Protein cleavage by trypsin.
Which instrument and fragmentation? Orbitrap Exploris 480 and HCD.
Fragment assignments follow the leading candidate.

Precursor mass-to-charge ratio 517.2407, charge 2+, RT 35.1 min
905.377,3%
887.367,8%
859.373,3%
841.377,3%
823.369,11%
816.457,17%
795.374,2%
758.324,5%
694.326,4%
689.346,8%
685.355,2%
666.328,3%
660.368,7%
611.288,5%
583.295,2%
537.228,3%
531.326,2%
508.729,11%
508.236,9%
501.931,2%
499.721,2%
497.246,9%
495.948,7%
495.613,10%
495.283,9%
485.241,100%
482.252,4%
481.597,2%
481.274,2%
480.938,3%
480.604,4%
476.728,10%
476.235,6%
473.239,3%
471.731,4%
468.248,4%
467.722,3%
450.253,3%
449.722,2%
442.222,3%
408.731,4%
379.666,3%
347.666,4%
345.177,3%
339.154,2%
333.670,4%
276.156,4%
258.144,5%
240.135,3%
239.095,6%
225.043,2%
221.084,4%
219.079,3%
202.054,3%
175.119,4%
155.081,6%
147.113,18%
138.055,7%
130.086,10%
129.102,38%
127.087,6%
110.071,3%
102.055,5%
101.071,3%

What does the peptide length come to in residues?
9 amino acid residues.

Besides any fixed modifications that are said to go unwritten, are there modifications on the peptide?
Yes, list oxidation on M7.

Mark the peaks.
147.113 y1 +K
276.156 y2 +E
537.228 y4 +NM(ox)
155.081 b2 +GP
497.246 b5 +ARD
611.288 b6 +N
758.324 b7 +M(ox)
379.666 b7++
887.367 b8 +E
129.102 y1-H2O
130.086 y1-NH3
258.144 y2-H2O
473.239 y4-CH4SO
694.326 b7-CH4SO
823.369 b8-CH4SO
127.087 a2
583.295 a6
859.373 a8
485.241 parent-CH4SO++
508.236 parent-H2O++
508.729 parent-NH3++
102.055 Imm-E

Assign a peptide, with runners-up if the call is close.
GPARDNM(ox)EK
P(correct): 99%

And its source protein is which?
Fructose-bisphosphate aldolase (BT_1691, Q8A734, Bacteroides thetaiotaomicron), residues 308 to 316 (not unique: other genes encoding it, 14).

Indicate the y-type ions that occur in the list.
y1, y2 and y4.

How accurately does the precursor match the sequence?
The error is +1.0 ppm relative to the theoretical m/z of 517.2402.